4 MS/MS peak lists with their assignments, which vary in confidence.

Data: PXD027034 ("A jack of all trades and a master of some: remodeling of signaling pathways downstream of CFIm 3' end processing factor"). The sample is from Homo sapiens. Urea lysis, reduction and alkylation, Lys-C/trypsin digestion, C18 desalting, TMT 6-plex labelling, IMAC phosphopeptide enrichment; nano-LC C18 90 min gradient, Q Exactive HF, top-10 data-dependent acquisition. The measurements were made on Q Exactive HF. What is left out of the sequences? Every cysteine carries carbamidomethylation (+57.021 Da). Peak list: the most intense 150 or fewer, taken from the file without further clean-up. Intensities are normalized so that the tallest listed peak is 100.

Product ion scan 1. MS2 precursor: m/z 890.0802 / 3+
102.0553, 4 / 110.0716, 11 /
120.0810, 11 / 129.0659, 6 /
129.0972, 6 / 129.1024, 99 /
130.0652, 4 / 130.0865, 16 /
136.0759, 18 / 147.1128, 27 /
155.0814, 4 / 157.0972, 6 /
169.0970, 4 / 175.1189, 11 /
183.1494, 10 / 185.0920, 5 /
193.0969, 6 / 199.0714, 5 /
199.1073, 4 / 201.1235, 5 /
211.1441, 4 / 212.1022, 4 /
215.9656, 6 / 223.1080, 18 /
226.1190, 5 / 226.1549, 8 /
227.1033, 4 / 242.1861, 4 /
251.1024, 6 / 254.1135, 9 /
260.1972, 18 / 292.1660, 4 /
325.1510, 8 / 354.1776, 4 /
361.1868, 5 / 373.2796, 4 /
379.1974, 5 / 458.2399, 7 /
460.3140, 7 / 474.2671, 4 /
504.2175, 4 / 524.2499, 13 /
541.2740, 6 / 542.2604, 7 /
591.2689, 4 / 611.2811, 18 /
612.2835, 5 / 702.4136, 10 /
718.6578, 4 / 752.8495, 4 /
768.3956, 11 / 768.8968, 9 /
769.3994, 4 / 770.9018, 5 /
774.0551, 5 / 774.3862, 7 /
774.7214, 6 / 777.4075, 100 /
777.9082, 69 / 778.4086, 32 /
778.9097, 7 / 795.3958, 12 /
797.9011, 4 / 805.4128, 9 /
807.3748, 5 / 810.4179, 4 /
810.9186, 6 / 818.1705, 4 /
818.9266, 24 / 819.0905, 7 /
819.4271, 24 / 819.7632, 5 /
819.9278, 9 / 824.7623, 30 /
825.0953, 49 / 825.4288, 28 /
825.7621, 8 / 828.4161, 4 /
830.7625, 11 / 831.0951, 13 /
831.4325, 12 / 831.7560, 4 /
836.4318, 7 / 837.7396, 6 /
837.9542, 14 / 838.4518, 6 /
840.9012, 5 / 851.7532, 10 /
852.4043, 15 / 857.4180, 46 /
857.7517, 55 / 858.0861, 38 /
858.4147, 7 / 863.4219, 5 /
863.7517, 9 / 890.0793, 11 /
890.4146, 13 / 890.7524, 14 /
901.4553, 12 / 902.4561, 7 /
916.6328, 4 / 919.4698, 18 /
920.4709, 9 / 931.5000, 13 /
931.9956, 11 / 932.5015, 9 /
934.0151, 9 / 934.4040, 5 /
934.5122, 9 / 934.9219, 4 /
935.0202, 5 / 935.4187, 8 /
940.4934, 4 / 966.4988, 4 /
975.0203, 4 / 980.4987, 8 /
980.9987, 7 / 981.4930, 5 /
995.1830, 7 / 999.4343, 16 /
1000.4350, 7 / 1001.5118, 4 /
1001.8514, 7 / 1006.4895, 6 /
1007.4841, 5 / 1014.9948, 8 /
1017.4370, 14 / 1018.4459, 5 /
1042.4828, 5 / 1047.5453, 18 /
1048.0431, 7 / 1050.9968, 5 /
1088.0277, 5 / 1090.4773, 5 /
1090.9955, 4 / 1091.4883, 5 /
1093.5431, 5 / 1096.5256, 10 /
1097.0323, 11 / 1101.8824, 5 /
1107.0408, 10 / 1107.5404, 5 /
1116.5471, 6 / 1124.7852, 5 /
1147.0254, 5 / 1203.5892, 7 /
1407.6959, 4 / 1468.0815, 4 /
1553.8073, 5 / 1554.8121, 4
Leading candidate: SYKYS(+79.97)PKT(+79.97)PPRWAEDQNSLLK, probability 99%
PTMs: phosphorylation on S5 and phosphorylation on T8
Error: +2.0 ppm
Matched intensity: 54%
Residues whose order the peaks leave open: S1-Y2, S5-K7, P9-R11, W12-D15, Q16-N17
Annotated peaks: 147.1128 is y1+ +K, 260.1972 is y2+ +L, 373.2796 is y3+ +L, 460.3140 is y4+ +S, 702.4136 is y6+ +QN, 1203.5892 is y10+, 1553.8073 is y13+ +PPR, 777.4075 is y13++, 251.1024 is b2+ +SY, 379.1974 is b3+ +K, 542.2604 is b4+ +Y, 934.4040 is b7+ +S(+79.97)PK, 129.1024 is y1-H2O+, 130.0865 is y1-NH3+, 242.1861 is y2-H2O+, 768.3956 is y13-H2O++, 818.9266 is y14-H3PO4++, 931.5000 is y16-H3PO4++, 1014.9948 is y17-H3PO4++, 1096.5256 is y18-H3PO4++, 361.1868 is b3-H2O+, 524.2499 is b4-H2O+, 611.2811 is b5-H3PO4+, 836.4318 is b7-H3PO4+, 1017.4370 is b8-H3PO4+, 934.9219 is b15-H3PO4++, 223.1080 is a2+, 857.4180 is p-H3PO4+++, 890.0793 is p+++, 504.2175 is int. PKT(+79.97)P, 102.0553 is imm E, 136.0759 is imm Y, 612.2835 is b5-H3PO4+ M+1, 768.8968 is y13-H2O++ M+1, 769.3994 is y13-H2O++ M+2, 777.9082 is y13++ M+1, 778.4086 is y13++ M+2, 778.9097 is y13++ M+3, 819.4271 is y14-H3PO4++ M+1, 819.9278 is y14-H3PO4++ M+2, 857.7517 is p-H3PO4+++ M+1, 858.0861 is p-H3PO4+++ M+2, 858.4147 is p-H3PO4+++ M+3, 890.4146 is p+++ M+1, 890.7524 is p+++ M+2, 931.9956 is y16-H3PO4++ M+1, 932.5015 is y16-H3PO4++ M+2, 935.4187 is b15-H3PO4++ M+1, 1018.4459 is b8-H3PO4+ M+1, 1097.0323 is y18-H3PO4++ M+1, 1554.8121 is y13+ M+1

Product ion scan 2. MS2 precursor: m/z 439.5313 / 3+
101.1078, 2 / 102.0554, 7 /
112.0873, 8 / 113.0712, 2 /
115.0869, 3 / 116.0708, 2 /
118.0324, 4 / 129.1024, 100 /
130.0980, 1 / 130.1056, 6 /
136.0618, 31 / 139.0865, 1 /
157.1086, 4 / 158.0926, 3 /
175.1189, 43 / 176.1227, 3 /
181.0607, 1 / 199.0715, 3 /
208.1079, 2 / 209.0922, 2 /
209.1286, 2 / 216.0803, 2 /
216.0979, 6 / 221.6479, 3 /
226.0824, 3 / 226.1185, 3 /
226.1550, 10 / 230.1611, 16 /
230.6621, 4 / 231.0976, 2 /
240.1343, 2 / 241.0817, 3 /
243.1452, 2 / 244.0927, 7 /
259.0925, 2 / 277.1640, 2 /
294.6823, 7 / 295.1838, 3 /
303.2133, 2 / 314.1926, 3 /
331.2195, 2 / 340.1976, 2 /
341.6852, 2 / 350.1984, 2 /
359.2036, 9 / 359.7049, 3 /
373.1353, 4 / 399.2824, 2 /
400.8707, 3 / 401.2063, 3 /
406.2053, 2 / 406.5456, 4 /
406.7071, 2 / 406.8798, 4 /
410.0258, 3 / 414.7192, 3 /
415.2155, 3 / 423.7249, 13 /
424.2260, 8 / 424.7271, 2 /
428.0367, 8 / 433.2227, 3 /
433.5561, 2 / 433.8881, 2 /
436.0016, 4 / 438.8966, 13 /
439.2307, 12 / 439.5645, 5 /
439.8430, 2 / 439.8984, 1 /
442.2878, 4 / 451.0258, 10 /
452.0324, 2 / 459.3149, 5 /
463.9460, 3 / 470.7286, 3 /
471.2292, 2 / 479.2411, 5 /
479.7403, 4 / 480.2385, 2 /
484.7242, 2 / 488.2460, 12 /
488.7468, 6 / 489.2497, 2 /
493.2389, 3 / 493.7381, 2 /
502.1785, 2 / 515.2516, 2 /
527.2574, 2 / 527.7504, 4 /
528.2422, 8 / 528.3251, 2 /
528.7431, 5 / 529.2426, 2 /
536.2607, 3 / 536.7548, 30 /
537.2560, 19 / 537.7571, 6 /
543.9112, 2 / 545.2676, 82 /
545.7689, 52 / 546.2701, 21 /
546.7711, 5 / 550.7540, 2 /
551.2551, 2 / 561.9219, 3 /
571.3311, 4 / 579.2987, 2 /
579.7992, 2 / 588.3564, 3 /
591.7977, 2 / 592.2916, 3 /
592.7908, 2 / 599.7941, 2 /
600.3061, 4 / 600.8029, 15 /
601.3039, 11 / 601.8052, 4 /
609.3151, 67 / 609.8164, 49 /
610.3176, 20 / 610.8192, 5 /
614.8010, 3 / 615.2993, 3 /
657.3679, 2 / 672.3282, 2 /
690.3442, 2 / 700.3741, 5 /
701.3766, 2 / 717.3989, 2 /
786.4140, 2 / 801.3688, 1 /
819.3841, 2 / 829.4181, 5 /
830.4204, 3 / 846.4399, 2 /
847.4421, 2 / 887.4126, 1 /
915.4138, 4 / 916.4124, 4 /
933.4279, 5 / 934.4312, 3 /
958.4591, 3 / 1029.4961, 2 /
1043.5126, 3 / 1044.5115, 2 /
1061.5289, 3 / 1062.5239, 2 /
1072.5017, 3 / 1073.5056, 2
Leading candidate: not identified

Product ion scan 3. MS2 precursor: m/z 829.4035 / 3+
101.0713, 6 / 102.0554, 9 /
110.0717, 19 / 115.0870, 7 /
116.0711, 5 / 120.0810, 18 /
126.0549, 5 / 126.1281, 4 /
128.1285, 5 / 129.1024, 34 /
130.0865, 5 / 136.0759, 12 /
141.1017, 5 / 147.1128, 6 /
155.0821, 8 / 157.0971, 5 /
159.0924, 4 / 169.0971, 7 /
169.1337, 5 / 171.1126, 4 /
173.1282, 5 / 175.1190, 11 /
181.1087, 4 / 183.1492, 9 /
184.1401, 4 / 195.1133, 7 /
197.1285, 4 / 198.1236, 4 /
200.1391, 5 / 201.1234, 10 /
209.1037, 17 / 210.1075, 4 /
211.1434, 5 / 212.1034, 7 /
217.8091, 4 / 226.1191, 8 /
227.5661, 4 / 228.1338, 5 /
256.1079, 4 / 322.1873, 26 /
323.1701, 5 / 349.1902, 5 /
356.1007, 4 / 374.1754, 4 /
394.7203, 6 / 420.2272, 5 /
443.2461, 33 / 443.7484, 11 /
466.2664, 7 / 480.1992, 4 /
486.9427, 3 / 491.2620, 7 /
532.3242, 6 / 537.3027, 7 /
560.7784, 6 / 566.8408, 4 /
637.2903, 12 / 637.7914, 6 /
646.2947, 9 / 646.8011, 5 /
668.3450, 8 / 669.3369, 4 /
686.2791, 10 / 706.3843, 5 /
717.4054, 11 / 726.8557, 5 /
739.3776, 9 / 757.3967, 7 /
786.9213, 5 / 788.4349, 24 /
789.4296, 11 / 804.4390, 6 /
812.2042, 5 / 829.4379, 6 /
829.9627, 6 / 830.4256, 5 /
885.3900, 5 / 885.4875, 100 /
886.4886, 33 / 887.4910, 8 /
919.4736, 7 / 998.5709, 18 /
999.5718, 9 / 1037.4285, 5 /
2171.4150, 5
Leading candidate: AHLPLGQSNSCGS(+79.97)VLPPSLAAMAK, probability 50% or AHLPLGQSNS(+79.97)CGSVLPPSLAAMAK, probability 45%
Localization is not certain.
Annotated peaks, taking the likeliest candidate: 147.1128 is y1+ +K, 349.1902 is y3+ +MA, 420.2272 is y4+ +A, 491.2620 is y5+ +A, 788.4349 is y8+ +PSL, 394.7203 is y8++, 885.4875 is y9+ +P, 443.2461 is y9++, 998.5709 is y10+ +L, 209.1037 is b2+ +AH, 322.1873 is b3+ +L, 532.3242 is b5+ +PL, 717.4054 is b7+ +GQ, 804.4390 is b8+ +S, 129.1024 is y1-H2O+, 130.0865 is y1-NH3+, 200.1391 is y2-H2O+, 201.1234 is y2-NH3+, 646.2947 is b13-H3PO4++, 686.2791 is b13-H2O++, 181.1087 is a2+, 171.1126 is int. LG, 183.1492 is int. LP-CO, 195.1133 is int. PP, 211.1434 is int. LP, 466.2664 is int. PPSLA, 537.3027 is int. PPSLAA, 101.0713 is imm Q, 110.0717 is imm H, 210.1075 is b2+ M+1, 443.7484 is y9++ M+1, 646.8011 is b13-H3PO4++ M+1, 789.4296 is y8+ M+1, 886.4886 is y9+ M+1, 887.4910 is y9+ M+2, 999.5718 is y10+ M+1

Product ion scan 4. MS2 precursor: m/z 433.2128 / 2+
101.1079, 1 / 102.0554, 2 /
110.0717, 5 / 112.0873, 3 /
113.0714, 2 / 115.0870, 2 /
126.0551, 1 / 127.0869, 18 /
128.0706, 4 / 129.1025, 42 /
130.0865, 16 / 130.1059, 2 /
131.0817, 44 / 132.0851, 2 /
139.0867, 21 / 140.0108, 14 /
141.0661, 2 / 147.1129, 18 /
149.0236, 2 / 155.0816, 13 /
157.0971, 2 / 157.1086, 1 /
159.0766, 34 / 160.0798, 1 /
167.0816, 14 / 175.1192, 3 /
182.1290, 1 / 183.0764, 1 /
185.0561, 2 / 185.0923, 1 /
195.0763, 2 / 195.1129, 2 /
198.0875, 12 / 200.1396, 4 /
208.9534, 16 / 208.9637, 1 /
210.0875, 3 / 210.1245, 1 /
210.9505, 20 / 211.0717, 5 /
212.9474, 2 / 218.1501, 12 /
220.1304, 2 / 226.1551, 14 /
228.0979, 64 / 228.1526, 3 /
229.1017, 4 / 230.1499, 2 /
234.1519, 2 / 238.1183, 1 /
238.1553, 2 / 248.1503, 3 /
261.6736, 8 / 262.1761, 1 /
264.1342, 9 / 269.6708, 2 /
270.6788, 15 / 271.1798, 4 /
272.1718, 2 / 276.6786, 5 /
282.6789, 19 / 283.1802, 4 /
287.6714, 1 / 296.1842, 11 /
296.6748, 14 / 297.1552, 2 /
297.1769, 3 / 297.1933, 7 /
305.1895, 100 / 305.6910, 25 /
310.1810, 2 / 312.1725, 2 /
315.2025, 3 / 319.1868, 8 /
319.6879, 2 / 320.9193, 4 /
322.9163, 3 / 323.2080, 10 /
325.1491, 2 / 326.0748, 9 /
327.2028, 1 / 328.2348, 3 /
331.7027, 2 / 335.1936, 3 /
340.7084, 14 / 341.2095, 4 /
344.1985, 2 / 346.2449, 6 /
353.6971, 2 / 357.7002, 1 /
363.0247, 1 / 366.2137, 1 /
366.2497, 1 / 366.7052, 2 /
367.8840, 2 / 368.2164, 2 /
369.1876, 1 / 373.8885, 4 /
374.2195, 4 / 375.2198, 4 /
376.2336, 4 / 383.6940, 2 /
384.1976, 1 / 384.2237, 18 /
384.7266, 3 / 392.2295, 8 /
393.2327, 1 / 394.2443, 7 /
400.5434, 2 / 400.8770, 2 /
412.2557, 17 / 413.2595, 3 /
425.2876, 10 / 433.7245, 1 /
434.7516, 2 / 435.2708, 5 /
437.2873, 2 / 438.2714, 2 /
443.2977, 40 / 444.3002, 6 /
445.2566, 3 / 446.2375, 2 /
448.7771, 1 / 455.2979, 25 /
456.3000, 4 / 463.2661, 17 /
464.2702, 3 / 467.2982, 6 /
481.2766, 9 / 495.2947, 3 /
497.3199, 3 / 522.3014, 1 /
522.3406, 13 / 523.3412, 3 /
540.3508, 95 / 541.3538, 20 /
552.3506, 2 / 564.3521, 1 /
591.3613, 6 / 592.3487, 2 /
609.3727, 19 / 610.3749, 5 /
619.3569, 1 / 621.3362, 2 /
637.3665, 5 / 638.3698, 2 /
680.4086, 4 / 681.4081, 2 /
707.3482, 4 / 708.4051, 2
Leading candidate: SAS(+79.97)PPKAK, probability 99%
PTMs: phosphorylation on S3
Error: +0.5 ppm
Matched intensity: 58%
Residues whose order the peaks leave open: S1-A2
Annotated peaks: 147.1129 is y1+ +K, 218.1501 is y2+ +A, 346.2449 is y3+ +K, 443.2977 is y4+ +P, 540.3508 is y5+ +P, 270.6788 is y5++, 707.3482 is y6+ +S(+79.97), 159.0766 is b2+ +SA, 326.0748 is b3+ +S(+79.97), 129.1025 is y1-H2O+, 130.0865 is y1-NH3+, 200.1396 is y2-H2O+, 328.2348 is y3-H2O+, 425.2876 is y4-H2O+, 609.3727 is y6-H3PO4+, 305.1895 is y6-H3PO4++, 680.4086 is y7-H3PO4+, 340.7084 is y7-H3PO4++, 141.0661 is b2-H2O+, 228.0979 is b3-H3PO4+, 325.1491 is b4-H3PO4+, 621.3362 is b7-H3PO4+, 131.0817 is a2+, 384.2237 is p-H3PO4++, 195.1129 is int. PP, 226.1551 is int. PK, 297.1933 is int. PKA, 323.2080 is int. PPK, 394.2443 is int. PPKA, 101.1079 is imm K, 130.1059 is y1-H2O+ M+1, 132.0851 is a2+ M+1, 160.0798 is b2+ M+1, 229.1017 is b3-H3PO4+ M+1, 271.1798 is y5++ M+1, 305.6910 is y6-H3PO4++ M+1, 341.2095 is y7-H3PO4++ M+1, 384.7266 is p-H3PO4++ M+1, 444.3002 is y4+ M+1, 541.3538 is y5+ M+1, 610.3749 is y6-H3PO4+ M+1, 681.4081 is y7-H3PO4+ M+1